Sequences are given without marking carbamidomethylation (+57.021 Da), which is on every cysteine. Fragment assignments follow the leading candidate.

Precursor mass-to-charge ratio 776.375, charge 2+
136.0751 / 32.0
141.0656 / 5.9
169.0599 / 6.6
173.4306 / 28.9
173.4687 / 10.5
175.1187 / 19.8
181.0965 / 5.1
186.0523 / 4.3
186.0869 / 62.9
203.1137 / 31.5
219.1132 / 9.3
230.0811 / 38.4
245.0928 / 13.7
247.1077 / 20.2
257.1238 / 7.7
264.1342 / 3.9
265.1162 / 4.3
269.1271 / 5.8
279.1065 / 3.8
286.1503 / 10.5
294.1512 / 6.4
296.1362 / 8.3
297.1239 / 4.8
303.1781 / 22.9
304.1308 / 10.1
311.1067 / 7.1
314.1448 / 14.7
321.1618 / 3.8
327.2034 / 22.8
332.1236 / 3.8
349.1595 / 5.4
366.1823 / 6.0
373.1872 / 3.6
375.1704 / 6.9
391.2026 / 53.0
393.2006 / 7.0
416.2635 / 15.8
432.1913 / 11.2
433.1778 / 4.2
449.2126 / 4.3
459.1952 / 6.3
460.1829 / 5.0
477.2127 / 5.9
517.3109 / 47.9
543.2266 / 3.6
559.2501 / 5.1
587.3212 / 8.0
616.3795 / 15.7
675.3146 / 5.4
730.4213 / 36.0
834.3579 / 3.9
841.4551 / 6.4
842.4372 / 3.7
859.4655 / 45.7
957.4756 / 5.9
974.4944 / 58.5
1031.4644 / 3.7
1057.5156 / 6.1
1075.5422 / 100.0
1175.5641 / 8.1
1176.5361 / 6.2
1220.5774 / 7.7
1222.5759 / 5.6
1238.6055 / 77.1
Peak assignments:
y9: 1075.5422
y10: 1238.6055
b3: 186.0869
y8: 974.4944
y4: 517.3109
y7: 859.4655
y6: 730.4213
imm. Y: 136.0751
y2: 303.1781
y1: 175.1187
y3: 416.2635
y5: 616.3795
b4: 314.1448
y2-NH3: 286.1503
b4-H2O: 296.1362
AGQ internal: 257.1238
y7-H2O: 841.4551
b5-H2O: 459.1952
b5: 477.2127
y8-NH3: 957.4756
b5-NH3: 460.1829
b4-NH3: 297.1239
a5: 449.2126
y7-NH3: 842.4372
What it could be:
- GAGQYTDENVTIQR (very high, 99%)
Chemical formula: C64H102N20O25
Theoretical neutral mass: 1550.7325 Da
Source protein: OmpA family protein (HMPREF0397_0908, D5RCH3)
Position in protein: 132-145
Taxon: Fusobacterium nucleatum
Observed mass: 1550.735 Da
Residues whose order the peaks leave open: G1-G3

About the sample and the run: Material from Fusobacterium nucleatum subsp. nucleatum ATCC 23726 was analysed. Recorded for this sample: strain: ATCC 23726. The protein sample was treated with trypsin for digestion. Fragmentation: HCD; instrument: Orbitrap Fusion.